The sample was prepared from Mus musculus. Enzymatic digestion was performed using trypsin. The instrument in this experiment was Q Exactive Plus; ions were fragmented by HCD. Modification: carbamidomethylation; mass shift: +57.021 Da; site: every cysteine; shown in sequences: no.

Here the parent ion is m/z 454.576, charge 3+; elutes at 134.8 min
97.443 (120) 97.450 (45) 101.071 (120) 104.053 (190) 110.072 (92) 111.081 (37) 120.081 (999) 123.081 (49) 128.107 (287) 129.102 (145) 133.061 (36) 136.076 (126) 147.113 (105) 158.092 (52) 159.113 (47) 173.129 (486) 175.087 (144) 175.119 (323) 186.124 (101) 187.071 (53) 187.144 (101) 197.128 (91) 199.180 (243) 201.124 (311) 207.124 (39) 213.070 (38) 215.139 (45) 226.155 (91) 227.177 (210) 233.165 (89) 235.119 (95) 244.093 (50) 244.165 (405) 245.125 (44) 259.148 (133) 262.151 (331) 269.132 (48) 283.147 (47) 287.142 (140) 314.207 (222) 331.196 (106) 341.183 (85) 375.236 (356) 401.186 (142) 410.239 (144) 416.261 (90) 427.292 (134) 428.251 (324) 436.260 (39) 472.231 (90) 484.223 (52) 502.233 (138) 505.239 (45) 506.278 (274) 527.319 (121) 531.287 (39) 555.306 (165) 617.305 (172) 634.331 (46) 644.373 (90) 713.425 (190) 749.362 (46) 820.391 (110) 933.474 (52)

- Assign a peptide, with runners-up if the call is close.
  (+26)-IM(ox)NTFSVVPSPK, probability 0.90

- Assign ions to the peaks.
  104.053 immonium M, 120.081 immonium F, 129.102 y1-H2O, 147.113 y1, 226.155 y2-H2O, 244.165 y2, 259.148 a2, 269.132 b2-H2O, 287.142 b2, 331.196 y3, 401.186 b3, 410.239 y4-H2O, 428.251 y4, 484.223 b4-H2O, 502.233 b4, 527.319 y5, 713.425 y7

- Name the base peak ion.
  The signal at m/z 120.081 is annotated immonium F: the immonium ion of phenylalanine.